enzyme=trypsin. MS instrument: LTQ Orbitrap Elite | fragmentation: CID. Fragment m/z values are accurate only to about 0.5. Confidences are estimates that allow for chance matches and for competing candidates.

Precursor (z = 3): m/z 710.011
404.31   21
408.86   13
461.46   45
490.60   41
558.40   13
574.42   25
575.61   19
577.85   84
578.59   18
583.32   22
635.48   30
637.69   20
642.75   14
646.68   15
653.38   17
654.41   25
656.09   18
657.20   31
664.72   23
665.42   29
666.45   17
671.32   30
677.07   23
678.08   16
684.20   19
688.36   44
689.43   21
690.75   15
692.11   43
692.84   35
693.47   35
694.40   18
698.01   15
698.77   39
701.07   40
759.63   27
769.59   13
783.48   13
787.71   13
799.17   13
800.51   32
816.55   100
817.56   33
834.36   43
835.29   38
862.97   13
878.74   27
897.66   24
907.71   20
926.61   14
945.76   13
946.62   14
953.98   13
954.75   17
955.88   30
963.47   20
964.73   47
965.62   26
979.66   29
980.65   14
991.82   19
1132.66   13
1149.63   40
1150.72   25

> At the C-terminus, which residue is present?
Lysine (K)

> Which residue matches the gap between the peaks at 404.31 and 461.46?
Delta = 57.15; match: glycine (G) (residue mass 57.02).

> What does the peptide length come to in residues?
The peptide has 20 residues.

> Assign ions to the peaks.
y4+ (404.31), y5+ (461.46), y6+ (574.42), y7+ (688.36), y8+ (759.63), y9+ (816.55), y9++ (408.86), y10+ (979.66), y10++ (490.60), y12++ (583.32), y17++ (907.71), y18++ (964.73), b5+ (558.40), b6+ (671.32), b7+ (800.51), b8+ (963.47), b10+ (1149.63), b11++ (657.20), b15++ (834.36), b16++ (862.97), b19++ (991.82), b6-H2O+ (653.38), b6-NH3+ (654.41), b7-NH3+ (783.48), b8-NH3+ (946.62), y7+ 13C (689.43), y9+ 13C (817.56), y10+ 13C (980.65), b10+ 13C (1150.72)

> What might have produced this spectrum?
SINENLEYGEYGANLGSLGK (0.99)

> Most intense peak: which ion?
It is y9+ at m/z 816.55: the last 9 residues (GANLGSLGK), charge 1+.

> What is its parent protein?
Membrane protein (SAMEA1710456_00408, A0AAX3GVM7), residues 126 to 145; it is shared, with other genes numbering 5.

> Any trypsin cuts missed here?
No, none.

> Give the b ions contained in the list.
b5, b6, b7, b8, b10, b11, b15, b16 and b19.